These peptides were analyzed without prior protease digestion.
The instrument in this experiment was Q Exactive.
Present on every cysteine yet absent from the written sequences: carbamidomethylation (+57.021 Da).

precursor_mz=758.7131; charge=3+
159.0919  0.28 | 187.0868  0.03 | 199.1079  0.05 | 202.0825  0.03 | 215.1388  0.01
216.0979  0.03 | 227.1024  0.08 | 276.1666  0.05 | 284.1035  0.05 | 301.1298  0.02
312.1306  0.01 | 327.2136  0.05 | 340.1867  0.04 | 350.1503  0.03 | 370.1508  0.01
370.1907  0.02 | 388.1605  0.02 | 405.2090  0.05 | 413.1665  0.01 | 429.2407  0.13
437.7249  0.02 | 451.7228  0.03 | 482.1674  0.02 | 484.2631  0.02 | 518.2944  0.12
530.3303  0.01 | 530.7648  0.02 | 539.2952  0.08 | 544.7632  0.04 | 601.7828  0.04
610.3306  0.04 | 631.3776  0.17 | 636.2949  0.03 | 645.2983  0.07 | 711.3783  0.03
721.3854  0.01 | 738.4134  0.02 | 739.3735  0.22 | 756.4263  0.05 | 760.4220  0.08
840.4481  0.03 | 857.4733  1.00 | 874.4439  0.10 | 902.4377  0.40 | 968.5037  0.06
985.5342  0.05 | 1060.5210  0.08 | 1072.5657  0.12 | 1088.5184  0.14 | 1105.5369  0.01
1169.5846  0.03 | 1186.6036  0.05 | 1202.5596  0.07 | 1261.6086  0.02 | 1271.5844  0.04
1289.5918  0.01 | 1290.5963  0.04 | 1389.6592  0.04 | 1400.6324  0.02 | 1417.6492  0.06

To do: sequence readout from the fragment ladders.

The neutral mass calculated from the precursor m/z 758.7131 and charge 3+ is 2273.117 Da.

y ladder, read from the C-terminal end, beginning with water plus a proton (19.018):
y2 276.1666: +257.1488 = a mass that would fit E + K, or R + T
y3 405.2090: +129.0424 = E
y4 518.2944: +113.0854 = L/I
y5 631.3776: +113.0832 = L/I
y6 760.4220: +129.0444 = E
y7 857.4733: +97.0513 = P
y8 985.5342: +128.0609 = Q
y9 1072.5657: +87.0315 = S
y10 1186.6036: +114.0379 = N
Mass difference, last y ion to MH+: 1087.52 = an unread stretch

b-ion ladder, read starting at the N-terminus, from a single proton (1.007):
b 327.2136: +326.2063 = an unread stretch
b 539.2952: +212.0816 = a mass that would fit D + P
b 610.3306: +71.0354 = A
b 739.3735: +129.0429 = E
b 902.4377: +163.0642 = Y
b 1088.5184: +186.0807 = W
b 1202.5596: +114.0412 = N
b 1289.5918: +87.0322 = S
b 1417.6492: +128.0574 = Q

Putting the steps together: <326.2063><212.0816>AEYWNSQPELLE<257.1488>. This is not a full sequence. Each L may be isoleucine.

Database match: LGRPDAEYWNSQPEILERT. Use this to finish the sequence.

326.2063: LGR, 326.207 by calculation
212.0816: PD, 212.080 by calculation
257.1488: RT, 257.149 by calculation
Total: 2273.108 Da calculated, 2273.117 Da from the precursor.

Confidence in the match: 0.99
Matched peaks: {"276.1666": "y2", "405.2090": "y3", "518.2944": "y4", "631.3776": "y5", "760.4220": "y6", "857.4733": "y7", "429.2407": "y7++", "985.5342": "y8", "1072.5657": "y9", "1186.6036": "y10", "327.2136": "b3", "539.2952": "b5", "610.3306": "b6", "739.3735": "b7", "370.1907": "b7++", "902.4377": "b8", "451.7228": "b8++", "1088.5184": "b9", "544.7632": "b9++", "1202.5596": "b10", "601.7828": "b10++", "1289.5918": "b11", "645.2983": "b11++", "1417.6492": "b12", "840.4481": "y7-NH3", "968.5037": "y8-NH3", "484.2631": "y8-H2O++", "1169.5846": "y10-NH3", "1271.5844": "b11-H2O", "636.2949": "b11-H2O++", "1400.6324": "b12-NH3", "711.3783": "a7", "874.4439": "a8", "1060.5210": "a9", "1389.6592": "a12", "199.1079": "internal PE-CO", "202.0825": "internal NS", "216.0979": "internal SQ", "227.1024": "internal PE", "301.1298": "internal WN", "340.1867": "internal PEI", "350.1503": "internal YW", "370.1508": "internal WNS-H2O", "388.1605": "internal WNS", "413.1665": "internal PDAE", "738.4134": "internal PEILER", "159.0919": "immonium W"}